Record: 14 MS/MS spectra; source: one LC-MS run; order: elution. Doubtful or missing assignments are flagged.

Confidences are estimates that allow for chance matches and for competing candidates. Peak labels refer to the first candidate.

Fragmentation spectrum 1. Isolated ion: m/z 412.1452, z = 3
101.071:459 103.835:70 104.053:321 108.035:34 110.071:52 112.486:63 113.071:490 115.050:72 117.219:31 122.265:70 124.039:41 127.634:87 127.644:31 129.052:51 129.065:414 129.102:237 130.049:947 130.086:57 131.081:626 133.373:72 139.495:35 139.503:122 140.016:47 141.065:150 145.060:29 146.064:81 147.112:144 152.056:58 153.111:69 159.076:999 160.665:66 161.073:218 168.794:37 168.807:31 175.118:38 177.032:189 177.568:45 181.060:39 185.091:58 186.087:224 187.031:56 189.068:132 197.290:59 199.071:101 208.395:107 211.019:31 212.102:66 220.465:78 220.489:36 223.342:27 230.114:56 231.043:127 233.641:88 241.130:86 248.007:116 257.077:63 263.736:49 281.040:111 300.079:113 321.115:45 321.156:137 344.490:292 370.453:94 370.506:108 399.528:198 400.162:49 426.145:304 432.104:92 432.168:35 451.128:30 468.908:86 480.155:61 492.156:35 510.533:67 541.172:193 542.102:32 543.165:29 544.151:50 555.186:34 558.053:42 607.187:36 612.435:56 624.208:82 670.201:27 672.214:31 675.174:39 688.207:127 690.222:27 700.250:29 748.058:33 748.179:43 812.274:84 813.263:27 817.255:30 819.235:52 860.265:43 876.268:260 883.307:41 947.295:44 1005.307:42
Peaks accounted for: y(1) = 147.112, y(2) = 555.186, y(4) = 817.255, y(6) = 1005.307, b(2) = 159.076, b(3) = 230.114, y(1)-H2O = 129.102, y(1)-NH3 = 130.086, b(2)-H2O = 141.065, b(3)-H2O = 212.102, b(5)-H2O = 400.162, a(2) = 131.081, int GAG = 186.087, int GMM(ox)D = 451.128, imm. M = 104.053
Sequences that fit:
#1 TGAGMM(ox)DC(gsh)K: 0.85
PTMs: oxidation on M6 and glutathionylation on C8; Chemical formula: C44H75N13O20S4; Theoretical neutral mass: 1233.4134 Da; Explained intensity: 26%

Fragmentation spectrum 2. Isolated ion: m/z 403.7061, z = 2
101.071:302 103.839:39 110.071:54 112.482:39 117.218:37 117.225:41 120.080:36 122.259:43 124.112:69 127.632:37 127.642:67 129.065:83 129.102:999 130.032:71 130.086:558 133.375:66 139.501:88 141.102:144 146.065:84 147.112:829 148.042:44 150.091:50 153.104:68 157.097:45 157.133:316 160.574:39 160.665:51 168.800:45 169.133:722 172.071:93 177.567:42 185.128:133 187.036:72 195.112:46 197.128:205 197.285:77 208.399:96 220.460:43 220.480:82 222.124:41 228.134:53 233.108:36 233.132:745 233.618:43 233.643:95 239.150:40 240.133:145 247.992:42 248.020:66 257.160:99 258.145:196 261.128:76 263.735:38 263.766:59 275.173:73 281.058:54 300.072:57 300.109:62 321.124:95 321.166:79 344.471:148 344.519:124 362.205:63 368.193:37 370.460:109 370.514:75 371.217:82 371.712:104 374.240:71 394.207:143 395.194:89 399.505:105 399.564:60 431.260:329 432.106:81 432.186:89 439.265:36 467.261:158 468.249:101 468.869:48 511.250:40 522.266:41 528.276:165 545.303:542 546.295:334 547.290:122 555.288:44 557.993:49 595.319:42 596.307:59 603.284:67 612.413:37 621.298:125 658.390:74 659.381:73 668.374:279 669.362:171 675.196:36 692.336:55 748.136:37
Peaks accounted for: y(1) = 147.112, y(2) = 275.173, y(3) = 374.240, y(4) = 431.260, y(5) = 546.295, y(6) = 659.381, b(2) = 261.128, y(1)-H2O = 129.102, y(1)-NH3 = 130.086, y(2)-H2O = 257.160, y(2)-NH3 = 258.145, b(2)-CH4SO = 197.128, b(5)-CH4SO = 468.249, b(6)-CH4SO = 596.307, a(2) = 233.132, p-CH4SO 2+ = 371.712, p-NH3 2+ = 395.194, imm. Q = 101.071
Sequences that fit:
#1 M(ox)LN(deam)GVQK: 0.98
PTMs: oxidation on M1 and deamidation on N3; Chemical formula: C33H59N9O12S; Theoretical neutral mass: 805.4004 Da; Explained intensity: 42%

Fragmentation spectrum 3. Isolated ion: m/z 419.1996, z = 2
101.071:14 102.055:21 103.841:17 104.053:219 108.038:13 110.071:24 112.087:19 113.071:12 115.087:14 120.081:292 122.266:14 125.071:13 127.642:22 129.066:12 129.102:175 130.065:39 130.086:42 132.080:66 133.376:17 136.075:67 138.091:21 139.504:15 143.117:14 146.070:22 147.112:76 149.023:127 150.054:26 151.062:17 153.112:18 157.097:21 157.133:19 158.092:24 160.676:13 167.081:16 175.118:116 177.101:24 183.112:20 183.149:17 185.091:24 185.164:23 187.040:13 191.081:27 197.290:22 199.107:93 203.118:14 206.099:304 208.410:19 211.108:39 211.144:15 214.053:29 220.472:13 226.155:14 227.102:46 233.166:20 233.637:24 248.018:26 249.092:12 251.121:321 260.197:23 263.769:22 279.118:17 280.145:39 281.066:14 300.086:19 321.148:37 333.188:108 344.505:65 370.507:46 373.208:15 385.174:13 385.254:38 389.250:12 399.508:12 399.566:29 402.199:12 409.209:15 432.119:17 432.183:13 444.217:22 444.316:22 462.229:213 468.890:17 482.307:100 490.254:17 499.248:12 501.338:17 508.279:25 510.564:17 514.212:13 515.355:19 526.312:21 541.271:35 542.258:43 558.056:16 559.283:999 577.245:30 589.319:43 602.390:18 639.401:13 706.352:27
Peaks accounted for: y(1) = 175.118, y(3) = 333.188, y(4) = 462.229, y(5) = 559.283, y(5) 2+ = 280.145, y(6) = 706.352, b(2) = 279.118, y(1)-NH3 = 158.092, y(4)-H2O = 444.217, y(5)-H2O = 541.271, y(5)-NH3 = 542.258, a(2) = 251.121, int PE-CO = 199.107, int PE = 227.102, int PEGT = 385.174, imm. E = 102.055, imm. M = 104.053, imm. R-NH3 = 112.087, imm. F = 120.081
Sequences that fit:
#1 MFPEGTR: 0.98
PTMs: none; Chemical formula: C36H56N10O11S; Theoretical neutral mass: 836.3851 Da; Explained intensity: 52%

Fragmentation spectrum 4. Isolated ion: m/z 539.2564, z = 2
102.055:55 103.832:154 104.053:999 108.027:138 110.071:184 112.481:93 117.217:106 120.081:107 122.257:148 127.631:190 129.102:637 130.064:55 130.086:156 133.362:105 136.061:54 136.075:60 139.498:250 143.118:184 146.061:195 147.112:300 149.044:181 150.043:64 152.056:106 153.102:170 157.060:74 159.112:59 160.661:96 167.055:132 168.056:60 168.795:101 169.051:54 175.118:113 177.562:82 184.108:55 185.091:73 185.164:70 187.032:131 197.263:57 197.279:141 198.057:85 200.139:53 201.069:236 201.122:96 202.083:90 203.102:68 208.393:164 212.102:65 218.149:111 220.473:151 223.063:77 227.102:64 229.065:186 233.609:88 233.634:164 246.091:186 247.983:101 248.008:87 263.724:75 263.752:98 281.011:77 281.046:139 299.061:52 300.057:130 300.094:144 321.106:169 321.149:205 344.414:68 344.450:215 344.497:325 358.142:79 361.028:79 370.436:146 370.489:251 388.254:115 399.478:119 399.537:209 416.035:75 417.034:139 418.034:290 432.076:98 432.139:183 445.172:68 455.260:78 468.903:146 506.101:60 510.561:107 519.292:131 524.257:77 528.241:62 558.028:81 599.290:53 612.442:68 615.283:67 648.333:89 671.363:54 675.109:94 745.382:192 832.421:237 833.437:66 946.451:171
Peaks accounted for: y(1) = 147.112, y(2) = 218.149, y(4) = 388.254, y(5) = 519.292, y(6) = 648.333, y(7) = 745.382, y(8) = 832.421, y(9) = 946.451, b(2) = 246.091, y(1)-H2O = 129.102, y(1)-NH3 = 130.086, y(2)-H2O = 200.139, y(2)-NH3 = 201.122, b(2)-NH3 = 229.065, int PEM = 358.142, int SPEM = 445.172, imm. E = 102.055, imm. M = 104.053
Sequences that fit:
#1 MNSPEMVAAK: 0.99
PTMs: none; Chemical formula: C44H76N12O15S2; Theoretical neutral mass: 1076.4995 Da; Explained intensity: 29%

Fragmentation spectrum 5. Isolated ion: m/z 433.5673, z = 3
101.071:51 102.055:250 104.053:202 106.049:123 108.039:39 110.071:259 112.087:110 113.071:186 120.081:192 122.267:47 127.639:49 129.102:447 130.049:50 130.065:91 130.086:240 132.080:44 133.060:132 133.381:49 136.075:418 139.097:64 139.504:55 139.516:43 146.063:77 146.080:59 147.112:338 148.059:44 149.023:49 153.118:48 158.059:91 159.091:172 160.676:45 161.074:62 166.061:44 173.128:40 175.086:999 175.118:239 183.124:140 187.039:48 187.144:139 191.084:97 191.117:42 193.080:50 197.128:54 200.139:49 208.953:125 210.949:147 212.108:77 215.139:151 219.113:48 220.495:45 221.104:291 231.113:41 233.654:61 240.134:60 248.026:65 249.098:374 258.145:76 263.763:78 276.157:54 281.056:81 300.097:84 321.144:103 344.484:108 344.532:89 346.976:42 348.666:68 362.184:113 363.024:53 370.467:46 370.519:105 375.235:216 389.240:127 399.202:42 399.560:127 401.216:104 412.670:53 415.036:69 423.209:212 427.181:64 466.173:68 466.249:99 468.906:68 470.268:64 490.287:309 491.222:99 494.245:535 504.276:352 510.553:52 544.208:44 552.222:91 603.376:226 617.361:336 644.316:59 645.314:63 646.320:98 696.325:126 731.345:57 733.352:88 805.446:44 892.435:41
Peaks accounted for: y(1) = 147.112, y(2) = 276.157, y(3) = 389.240, y(4) = 490.287, y(5) = 603.376, y(6) = 805.446, b(3) = 423.209, b(3) 2+ = 212.108, b(4) = 494.245, b(5) = 696.325, b(5) 2+ = 348.666, y(1)-H2O = 129.102, y(1)-NH3 = 130.086, y(2)-H2O = 258.145, b(7)-H2O = 892.435, a(4) = 466.249, imm. E = 102.055, imm. H = 110.071, imm. R-NH3 = 112.087, imm. W = 159.091
Sequences that fit:
#1 RHEAW(ox)ITLEK: 0.90
PTMs: oxidation on W5; Chemical formula: C58H91N17O17; Theoretical neutral mass: 1297.6779 Da; Explained intensity: 30%

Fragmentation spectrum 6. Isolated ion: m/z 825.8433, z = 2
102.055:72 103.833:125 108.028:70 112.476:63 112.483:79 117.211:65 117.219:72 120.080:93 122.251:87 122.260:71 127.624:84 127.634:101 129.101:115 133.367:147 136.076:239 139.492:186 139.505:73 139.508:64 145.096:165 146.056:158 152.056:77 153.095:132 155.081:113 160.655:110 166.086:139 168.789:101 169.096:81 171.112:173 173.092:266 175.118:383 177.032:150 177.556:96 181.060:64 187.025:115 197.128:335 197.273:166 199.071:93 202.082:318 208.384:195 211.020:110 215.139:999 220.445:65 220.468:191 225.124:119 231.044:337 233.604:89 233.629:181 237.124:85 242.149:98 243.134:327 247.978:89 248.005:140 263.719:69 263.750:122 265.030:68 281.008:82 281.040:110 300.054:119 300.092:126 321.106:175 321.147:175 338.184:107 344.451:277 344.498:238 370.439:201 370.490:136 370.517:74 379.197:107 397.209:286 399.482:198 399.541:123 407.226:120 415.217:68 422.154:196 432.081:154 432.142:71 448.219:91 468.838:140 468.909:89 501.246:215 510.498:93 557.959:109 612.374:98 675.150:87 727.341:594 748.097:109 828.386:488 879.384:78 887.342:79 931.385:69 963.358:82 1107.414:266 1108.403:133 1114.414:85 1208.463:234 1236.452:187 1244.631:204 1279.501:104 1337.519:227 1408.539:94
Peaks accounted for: y(1) = 175.118, y(2) = 338.184, y(3) = 501.246, y(5) = 727.341, y(6) = 828.386, y(7) = 1236.452, y(8) = 1337.519, y(9) = 1408.539, b(2) = 243.134, b(4) = 415.217, b(2)-H2O = 225.124, b(4)-H2O = 397.209, a(1) = 102.055, a(2) = 215.139, imm. Y = 136.076
Sequences that fit:
#1 ELATC(gsh)TPEYYR: 0.90
PTMs: glutathionylation on C5; Chemical formula: C69H103N17O26S2; Theoretical neutral mass: 1649.6702 Da; Explained intensity: 29%

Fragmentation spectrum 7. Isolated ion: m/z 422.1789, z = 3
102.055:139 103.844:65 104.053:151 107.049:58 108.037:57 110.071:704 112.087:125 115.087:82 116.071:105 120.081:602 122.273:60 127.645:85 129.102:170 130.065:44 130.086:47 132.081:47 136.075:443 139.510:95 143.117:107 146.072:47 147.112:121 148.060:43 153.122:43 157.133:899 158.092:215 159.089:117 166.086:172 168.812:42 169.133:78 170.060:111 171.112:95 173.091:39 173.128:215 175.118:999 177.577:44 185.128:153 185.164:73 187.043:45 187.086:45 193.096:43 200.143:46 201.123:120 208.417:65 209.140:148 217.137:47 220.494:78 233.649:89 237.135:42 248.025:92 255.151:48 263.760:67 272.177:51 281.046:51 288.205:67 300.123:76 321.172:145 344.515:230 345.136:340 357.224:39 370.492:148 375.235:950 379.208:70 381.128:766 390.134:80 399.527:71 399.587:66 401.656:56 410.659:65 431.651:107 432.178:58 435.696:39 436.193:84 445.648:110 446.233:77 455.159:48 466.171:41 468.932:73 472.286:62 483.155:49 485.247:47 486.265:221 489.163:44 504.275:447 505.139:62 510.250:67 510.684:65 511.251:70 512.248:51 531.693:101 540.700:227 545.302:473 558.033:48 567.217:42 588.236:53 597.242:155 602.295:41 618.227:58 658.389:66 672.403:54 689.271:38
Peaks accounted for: y(1) = 175.118, y(2) = 288.205, y(3) = 375.235, y(4) = 504.275, y(6) 2+ = 410.659, y(8) 2+ = 540.700, y(9) 2+ = 597.242, b(2) = 185.128, y(1)-NH3 = 158.092, y(3)-H2O = 357.224, y(4)-H2O = 486.265, y(6)-H2O 2+ = 401.656, y(7)-H2O 2+ = 466.171, y(8)-H2O 2+ = 531.693, y(9)-H2O 2+ = 588.236, a(2) = 157.133, imm. E = 102.055, imm. M = 104.053, imm. R-NH3 = 112.087, imm. Y = 136.075
Sequences that fit:
#1 ALMEYDESLR and a calcium ion in place of two protons (+37.947 Da), position not fixed by the fragments: 0.90

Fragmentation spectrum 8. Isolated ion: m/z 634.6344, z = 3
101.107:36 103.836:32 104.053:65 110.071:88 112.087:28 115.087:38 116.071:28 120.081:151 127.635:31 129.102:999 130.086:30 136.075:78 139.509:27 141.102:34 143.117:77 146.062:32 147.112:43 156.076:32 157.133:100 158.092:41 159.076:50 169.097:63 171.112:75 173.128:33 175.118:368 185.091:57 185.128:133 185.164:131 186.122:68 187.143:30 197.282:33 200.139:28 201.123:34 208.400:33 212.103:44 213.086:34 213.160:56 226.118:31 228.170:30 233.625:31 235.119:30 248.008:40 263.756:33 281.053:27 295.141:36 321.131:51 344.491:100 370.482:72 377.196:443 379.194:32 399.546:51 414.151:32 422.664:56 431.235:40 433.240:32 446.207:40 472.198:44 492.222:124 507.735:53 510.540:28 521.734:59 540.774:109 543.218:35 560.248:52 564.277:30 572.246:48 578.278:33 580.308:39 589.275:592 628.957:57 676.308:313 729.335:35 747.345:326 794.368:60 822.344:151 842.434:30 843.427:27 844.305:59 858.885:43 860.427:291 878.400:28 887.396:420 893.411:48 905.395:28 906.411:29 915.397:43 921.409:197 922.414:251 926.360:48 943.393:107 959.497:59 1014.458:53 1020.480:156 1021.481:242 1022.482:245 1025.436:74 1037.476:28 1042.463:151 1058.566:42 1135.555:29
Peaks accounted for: y(1) = 175.118, y(3) = 377.196, y(4) = 492.222, y(5) = 589.275, y(5) 2+ = 295.141, y(6) = 676.308, y(7) = 747.345, y(8) = 860.427, y(9) = 959.497, y(10) = 1058.566, y(14) 2+ = 794.368, y(15) 2+ = 858.885, y(16) 2+ = 887.396, b(2) = 186.122, b(4) = 446.207, b(5) = 560.248, b(7) 2+ = 422.664, b(8) = 943.393, b(8) 2+ = 472.198, b(9) = 1042.463, b(9) 2+ = 521.734, b(10) 2+ = 578.278, y(1)-NH3 = 158.092, y(5)-NH3 = 572.246, y(7)-H2O = 729.335, y(16)-H2O 2+ = 878.400, b(2)-NH3 = 169.097, b(5)-NH3 = 543.218, b(7)-NH3 2+ = 414.151, b(8)-NH3 = 926.360, b(9)-NH3 = 1025.436, a(1) = 101.107, a(8) = 915.397, p-NH3 3+ = 628.957, int IA-CO = 157.133, int AS = 159.076, int SP = 185.091, int IA = 185.128, int VI-CO = 185.164, int PD = 213.086, int VI = 213.160, imm. M = 104.053, imm. R-NH3 = 112.087, imm. F = 120.081
Sequences that fit:
#1 KGEMNFDVVIASPDAMR with a sodium ion in place of a proton (+21.982 Da); the site is not settled: 0.90

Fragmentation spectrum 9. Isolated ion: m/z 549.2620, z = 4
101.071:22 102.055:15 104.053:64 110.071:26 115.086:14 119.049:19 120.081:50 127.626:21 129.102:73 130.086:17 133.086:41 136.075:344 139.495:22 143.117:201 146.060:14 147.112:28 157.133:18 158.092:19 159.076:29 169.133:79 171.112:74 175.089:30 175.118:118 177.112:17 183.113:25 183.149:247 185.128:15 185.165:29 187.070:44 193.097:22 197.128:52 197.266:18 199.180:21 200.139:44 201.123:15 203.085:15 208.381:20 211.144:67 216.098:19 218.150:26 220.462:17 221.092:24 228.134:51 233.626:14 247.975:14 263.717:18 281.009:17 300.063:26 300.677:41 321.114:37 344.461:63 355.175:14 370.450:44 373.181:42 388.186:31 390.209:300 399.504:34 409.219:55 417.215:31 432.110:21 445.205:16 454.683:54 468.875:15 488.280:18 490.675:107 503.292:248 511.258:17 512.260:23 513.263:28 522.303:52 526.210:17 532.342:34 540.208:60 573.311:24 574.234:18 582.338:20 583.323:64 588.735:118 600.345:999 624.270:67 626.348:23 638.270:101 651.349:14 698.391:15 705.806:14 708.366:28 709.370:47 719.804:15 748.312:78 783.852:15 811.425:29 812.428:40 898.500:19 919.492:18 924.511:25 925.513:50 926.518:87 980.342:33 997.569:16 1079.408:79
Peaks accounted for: y(1) = 175.118, y(3) = 390.209, y(4) = 503.292, y(5) = 600.345, y(5) 2+ = 300.677, y(8) = 919.492, b(2) = 203.085, b(5) = 574.234, b(9) = 980.342, b(10) = 1079.408, y(1)-NH3 = 158.092, y(3)-NH3 = 373.181, y(5)-H2O = 582.338, y(5)-NH3 = 583.323, a(2) = 175.089, int VP-CO = 169.133, int PI-CO = 183.149, int YG-CO = 193.097, int VP = 197.128, int IN-CO = 200.139, int PI = 211.144, int NT = 216.098, int YG = 221.092, int IN = 228.134, int PVYG = 417.215, imm. Q = 101.071, imm. E = 102.055, imm. M = 104.053, imm. Y = 136.075
Sequences that fit:
#1 MAQENPGVDVPVYGVPINTR with a calcium ion in place of two protons (+37.947 Da) (unlocalised): 0.40

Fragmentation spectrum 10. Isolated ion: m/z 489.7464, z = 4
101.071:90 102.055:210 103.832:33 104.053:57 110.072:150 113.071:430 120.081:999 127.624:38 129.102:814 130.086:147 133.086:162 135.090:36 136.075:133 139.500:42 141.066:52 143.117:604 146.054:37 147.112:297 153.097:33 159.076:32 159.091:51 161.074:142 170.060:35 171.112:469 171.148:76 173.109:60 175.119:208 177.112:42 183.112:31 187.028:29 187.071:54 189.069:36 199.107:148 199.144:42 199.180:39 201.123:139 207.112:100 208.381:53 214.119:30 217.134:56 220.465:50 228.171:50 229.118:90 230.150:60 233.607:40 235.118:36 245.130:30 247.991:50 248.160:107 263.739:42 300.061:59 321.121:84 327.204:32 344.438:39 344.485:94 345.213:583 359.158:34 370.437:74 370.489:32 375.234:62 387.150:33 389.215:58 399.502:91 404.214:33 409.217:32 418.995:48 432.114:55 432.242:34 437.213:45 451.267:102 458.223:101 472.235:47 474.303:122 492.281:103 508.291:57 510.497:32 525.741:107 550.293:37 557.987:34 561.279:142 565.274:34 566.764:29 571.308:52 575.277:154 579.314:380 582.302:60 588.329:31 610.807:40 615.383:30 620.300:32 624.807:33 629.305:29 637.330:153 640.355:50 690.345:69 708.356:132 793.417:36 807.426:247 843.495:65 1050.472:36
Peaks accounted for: y(1) = 147.112, y(2) = 248.160, y(3) = 345.213, y(3) 2+ = 173.109, y(4) = 492.281, y(5) = 579.314, y(6) = 708.356, y(7) = 807.426, y(7) 2+ = 404.214, y(11) 2+ = 629.305, b(2) = 228.171, b(4) = 458.223, b(5) = 571.308, b(9) = 1050.472, b(9) 2+ = 525.741, b(10) 2+ = 575.277, b(11) 2+ = 624.807, y(1)-H2O = 129.102, y(1)-NH3 = 130.086, y(2)-H2O = 230.150, y(3)-H2O = 327.204, y(6)-H2O = 690.345, y(11)-H2O 2+ = 620.300, b(10)-NH3 2+ = 566.764, int KDD = 359.158, imm. Q = 101.071, imm. E = 102.055, imm. F = 120.081
Sequences that fit:
#1 VKDDLQELAVVESFPTK with a calcium ion in place of two protons (+37.947 Da); the site is not settled: 0.90

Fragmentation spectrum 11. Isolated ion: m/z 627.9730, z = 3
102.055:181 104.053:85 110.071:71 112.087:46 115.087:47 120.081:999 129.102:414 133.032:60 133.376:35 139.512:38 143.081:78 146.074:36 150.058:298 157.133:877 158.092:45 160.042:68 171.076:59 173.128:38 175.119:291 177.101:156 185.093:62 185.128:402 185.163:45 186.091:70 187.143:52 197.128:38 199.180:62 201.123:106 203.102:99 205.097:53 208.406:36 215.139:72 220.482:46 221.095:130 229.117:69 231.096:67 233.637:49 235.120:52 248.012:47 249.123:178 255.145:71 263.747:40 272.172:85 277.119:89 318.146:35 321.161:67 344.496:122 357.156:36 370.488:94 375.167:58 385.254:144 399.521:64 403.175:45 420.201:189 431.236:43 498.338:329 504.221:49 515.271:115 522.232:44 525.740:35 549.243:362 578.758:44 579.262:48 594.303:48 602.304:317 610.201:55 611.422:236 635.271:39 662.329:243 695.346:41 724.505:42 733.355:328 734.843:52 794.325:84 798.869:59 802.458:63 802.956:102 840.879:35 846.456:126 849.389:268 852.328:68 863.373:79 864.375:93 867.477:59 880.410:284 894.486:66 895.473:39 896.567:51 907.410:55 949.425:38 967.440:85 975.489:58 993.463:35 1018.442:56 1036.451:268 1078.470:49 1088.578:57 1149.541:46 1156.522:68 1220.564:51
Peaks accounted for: y(1) = 175.119, y(3) = 420.201, y(4) = 549.243, y(5) = 662.329, y(6) = 733.355, y(7) = 846.456, y(8) = 975.489, y(9) = 1088.578, y(10) 2+ = 602.304, y(14) 2+ = 798.869, y(15) 2+ = 849.389, b(2) = 185.128, b(8) = 794.325, b(9) = 907.410, b(10) = 1036.451, b(11) = 1149.541, b(12) = 1220.564, y(1)-NH3 = 158.092, y(3)-NH3 = 403.175, y(15)-NH3 2+ = 840.879, b(10)-H2O = 1018.442, a(2) = 157.133, imm. E = 102.055, imm. M = 104.053, imm. R-NH3 = 112.087
Sequences that fit:
#1 ALTEANGDIELAIENMR, carrying a sodium ion in place of a proton (+21.982 Da) at an undetermined site: 0.90

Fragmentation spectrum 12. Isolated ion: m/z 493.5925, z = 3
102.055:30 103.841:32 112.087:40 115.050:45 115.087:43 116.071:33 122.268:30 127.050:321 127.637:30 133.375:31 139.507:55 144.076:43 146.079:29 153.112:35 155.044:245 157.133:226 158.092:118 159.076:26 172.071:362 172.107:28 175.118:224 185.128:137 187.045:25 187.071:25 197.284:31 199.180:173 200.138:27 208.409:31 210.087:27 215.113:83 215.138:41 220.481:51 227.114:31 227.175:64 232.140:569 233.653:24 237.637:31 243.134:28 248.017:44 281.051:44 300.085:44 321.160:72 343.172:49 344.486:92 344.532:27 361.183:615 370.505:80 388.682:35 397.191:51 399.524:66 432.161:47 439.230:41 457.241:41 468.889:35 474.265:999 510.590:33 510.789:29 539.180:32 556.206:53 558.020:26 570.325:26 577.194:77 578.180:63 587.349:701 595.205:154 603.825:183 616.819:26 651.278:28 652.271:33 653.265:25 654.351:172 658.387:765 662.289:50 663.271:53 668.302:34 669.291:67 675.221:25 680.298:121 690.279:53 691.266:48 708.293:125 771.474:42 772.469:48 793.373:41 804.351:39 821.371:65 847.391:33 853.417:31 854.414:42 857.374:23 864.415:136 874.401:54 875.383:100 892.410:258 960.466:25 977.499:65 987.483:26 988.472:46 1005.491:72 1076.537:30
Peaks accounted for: y(1) = 175.118, y(2) = 232.140, y(3) = 361.183, y(4) = 474.265, y(4) 2+ = 237.637, y(5) = 587.349, y(6) = 658.387, y(7) = 771.474, y(11) 2+ = 603.825, y(12) 2+ = 654.351, b(2) = 172.071, b(6) = 595.205, b(7) = 708.293, b(8) = 821.371, b(9) = 892.410, b(10) = 1005.491, y(1)-NH3 = 158.092, y(2)-NH3 = 215.113, y(3)-H2O = 343.172, y(4)-NH3 = 457.241, y(5)-NH3 = 570.325, b(2)-NH3 = 155.044, b(6)-H2O = 577.194, b(6)-NH3 = 578.180, b(7)-H2O = 690.279, b(7)-NH3 = 691.266, b(8)-NH3 = 804.351, b(9)-H2O = 874.401, b(9)-NH3 = 875.383, b(10)-H2O = 987.483, b(10)-NH3 = 988.472, a(2) = 144.076, a(7) = 680.298, a(9) = 864.415, a(10) = 977.499, int LA-CO = 157.133, int TG = 159.076, int LA = 185.128, int EG = 187.071, int LL-CO = 199.180, int LE-CO = 215.138, int LL = 227.175, int LE = 243.134, imm. E = 102.055, imm. R-NH3 = 112.087
Sequences that fit:
#1 GNTGENLLALLEGR + a sodium ion in place of a proton (+21.982 Da) (site open): 0.90

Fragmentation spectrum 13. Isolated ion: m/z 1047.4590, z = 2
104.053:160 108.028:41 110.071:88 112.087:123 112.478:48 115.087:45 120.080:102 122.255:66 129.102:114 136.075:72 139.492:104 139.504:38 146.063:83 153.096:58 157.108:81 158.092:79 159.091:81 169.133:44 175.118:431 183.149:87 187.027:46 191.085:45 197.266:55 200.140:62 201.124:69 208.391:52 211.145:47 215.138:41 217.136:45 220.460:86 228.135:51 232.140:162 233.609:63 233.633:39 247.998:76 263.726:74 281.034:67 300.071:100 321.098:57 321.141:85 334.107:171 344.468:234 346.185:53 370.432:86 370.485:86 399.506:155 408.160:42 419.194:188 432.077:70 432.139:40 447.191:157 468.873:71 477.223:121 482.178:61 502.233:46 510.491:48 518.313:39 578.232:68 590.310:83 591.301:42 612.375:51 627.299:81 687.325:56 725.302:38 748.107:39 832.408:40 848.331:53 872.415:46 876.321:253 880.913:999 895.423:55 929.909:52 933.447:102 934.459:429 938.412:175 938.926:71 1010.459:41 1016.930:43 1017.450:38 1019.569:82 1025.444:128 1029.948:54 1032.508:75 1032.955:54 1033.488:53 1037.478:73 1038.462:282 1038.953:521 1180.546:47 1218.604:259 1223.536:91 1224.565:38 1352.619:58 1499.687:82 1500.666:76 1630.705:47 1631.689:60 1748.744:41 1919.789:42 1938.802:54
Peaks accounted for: y(1) = 175.118, y(2) = 232.140, y(3) = 346.185, y(4) = 477.223, y(5) = 590.310, y(7) = 832.408, y(8) = 933.447, y(9) = 1032.508, y(10) = 1218.604, y(14) 2+ = 880.913, y(15) 2+ = 938.412, b(3) = 334.107, b(4) = 447.191, b(5) = 578.232, b(6) = 725.302, b(7) = 876.321, b(14) = 1748.744, b(16) = 1919.789, y(1)-H2O = 157.108, y(1)-NH3 = 158.092, y(6)-NH3 = 687.325, y(11)-NH3 = 1352.619, y(12)-NH3 = 1499.687, y(13)-NH3 = 1630.705, y(14)-NH3 2+ = 872.415, y(15)-NH3 2+ = 929.909, a(2) = 191.085, a(4) = 419.194, a(7) = 848.331, p-H2O 2+ = 1038.462, p-NH3 2+ = 1038.953, int NI-CO = 200.140, int VT = 201.124, int NI = 228.135, imm. M = 104.053, imm. R-NH3 = 112.087, imm. F = 120.080, imm. W = 159.091
Sequences that fit:
#1 MSDIMFEWVTQNIMNGR and a sodium ion in place of a proton (+21.982 Da), position not fixed by the fragments: 0.90

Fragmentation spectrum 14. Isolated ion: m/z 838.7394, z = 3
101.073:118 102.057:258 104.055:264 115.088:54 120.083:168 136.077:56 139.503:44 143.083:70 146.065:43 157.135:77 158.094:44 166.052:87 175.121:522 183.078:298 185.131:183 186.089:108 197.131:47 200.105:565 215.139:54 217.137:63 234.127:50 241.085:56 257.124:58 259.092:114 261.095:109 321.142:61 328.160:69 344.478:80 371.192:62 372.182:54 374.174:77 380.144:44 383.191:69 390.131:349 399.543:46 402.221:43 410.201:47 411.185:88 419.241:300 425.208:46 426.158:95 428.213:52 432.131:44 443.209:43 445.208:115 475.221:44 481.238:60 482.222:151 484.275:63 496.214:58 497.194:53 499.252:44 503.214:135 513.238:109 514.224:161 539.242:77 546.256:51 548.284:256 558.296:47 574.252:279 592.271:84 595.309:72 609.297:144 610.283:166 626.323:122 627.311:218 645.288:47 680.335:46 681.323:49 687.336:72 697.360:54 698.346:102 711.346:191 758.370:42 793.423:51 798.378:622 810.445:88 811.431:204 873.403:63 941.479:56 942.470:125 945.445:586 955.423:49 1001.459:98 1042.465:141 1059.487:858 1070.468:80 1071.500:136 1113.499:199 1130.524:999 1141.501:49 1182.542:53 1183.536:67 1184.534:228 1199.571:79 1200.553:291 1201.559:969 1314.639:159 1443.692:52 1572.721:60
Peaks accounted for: y(1) = 175.121, y(3) = 419.241, y(4) = 548.284, y(5) = 711.346, y(6) = 798.378, y(7) = 945.445, y(8) = 1059.487, y(9) = 1130.524, y(10) = 1201.559, y(11) = 1314.639, y(12) = 1443.692, y(13) = 1572.721, b(2) = 200.105, b(3) = 328.160, b(5) = 514.224, b(6) = 627.311, b(7) = 698.346, b(8) = 811.431, b(9) = 942.470, b(10) = 1071.500, b(11) = 1200.553, y(1)-NH3 = 158.094, y(3)-NH3 = 402.221, y(8)-NH3 = 1042.465, y(9)-NH3 = 1113.499, y(10)-NH3 = 1184.534, y(10)-H2O 2+ = 592.271, b(2)-NH3 = 183.078, b(4)-NH3 = 426.158, b(5)-H2O = 496.214, b(5)-NH3 = 497.194, b(6)-H2O = 609.297, b(6)-NH3 = 610.283, b(7)-H2O = 680.335, b(7)-NH3 = 681.323, b(8)-H2O = 793.423, b(11)-H2O = 1182.542, b(11)-NH3 = 1183.536, int QQ = 257.124, int EE = 259.092, int N(deam)AIA = 371.192, int LME = 374.174, int SYE = 380.144, int MEE = 390.131, int QN(deam)AI = 428.213, int EEIA = 443.209, int ALME = 445.208, int LMEE = 503.214, imm. M = 104.055, imm. F = 120.083, imm. Y = 136.077
Sequences that fit:
#1 AQQN(deam)AIALMEEIAANFSYEMIR: 0.95
PTMs: deamidation on N4; Chemical formula: C109H172N28O36S2; Theoretical neutral mass: 2513.1930 Da; Explained intensity: 74%

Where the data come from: Conditions of this sample: material: cell-free expression reaction (PURE system); time: 16 h at 37 °C; extract: tryptic digest. Digested with trypsin. Data acquired on Q Exactive.